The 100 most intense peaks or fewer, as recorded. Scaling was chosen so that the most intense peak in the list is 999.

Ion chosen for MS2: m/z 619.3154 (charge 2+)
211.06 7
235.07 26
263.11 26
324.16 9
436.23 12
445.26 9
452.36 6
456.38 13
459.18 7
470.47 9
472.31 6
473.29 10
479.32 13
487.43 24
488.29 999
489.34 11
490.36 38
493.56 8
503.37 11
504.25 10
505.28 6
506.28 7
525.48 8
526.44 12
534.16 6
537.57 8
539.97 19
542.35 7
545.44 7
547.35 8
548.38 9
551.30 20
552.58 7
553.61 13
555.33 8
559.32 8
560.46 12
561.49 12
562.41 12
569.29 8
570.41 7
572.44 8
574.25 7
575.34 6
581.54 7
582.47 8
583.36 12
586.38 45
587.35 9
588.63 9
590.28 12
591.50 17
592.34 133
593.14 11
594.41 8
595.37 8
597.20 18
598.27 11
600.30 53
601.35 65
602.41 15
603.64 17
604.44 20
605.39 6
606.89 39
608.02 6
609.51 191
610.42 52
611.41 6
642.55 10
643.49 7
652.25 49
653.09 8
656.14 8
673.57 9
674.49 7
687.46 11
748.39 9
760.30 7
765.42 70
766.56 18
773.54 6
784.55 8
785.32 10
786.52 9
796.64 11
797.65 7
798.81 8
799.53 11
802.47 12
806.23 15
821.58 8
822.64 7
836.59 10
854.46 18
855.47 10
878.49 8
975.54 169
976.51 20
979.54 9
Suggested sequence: YVPIITDGGM[+15.9949]R
Assignment confidence: near certain
Calculated mass: 1236.6173 Da
Error: -0.8 ppm
Bond coverage: 4 of 10
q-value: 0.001
Stretches of unproven order: Y1-V2, P3-I4, D7-R11
Annotation: 488.29 (y(9)^2+), 975.54 (y(9)), 765.42 (y(7)), 652.25 (y(6)), 586.38 (b(5)), 263.11 (b(2)), 235.07 (a(2)), 551.30 (y(5)), 976.51 (y(9) M+1), 766.56 (y(7) M+1), 587.35 (b(5) M+1), 653.09 (y(6) M+1)

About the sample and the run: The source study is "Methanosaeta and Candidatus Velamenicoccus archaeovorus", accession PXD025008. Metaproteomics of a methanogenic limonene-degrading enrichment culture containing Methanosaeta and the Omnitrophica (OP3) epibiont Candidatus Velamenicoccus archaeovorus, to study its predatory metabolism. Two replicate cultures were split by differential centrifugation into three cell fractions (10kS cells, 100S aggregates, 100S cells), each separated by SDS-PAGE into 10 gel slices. Recorded for this sample: run type: fraction series; organism: Methanosaeta and Candidatus Velamenicoccus archaeovorus (enrichment culture); material: cells; medium: methanogenic medium with limonene as carbon source; fraction: gel slice 10. Proteolytic enzyme: trypsin. The mass spectrometer used was LTQ Orbitrap Velos, with CID as the fragmentation method. Fragment m/z values are accurate only to about 0.5.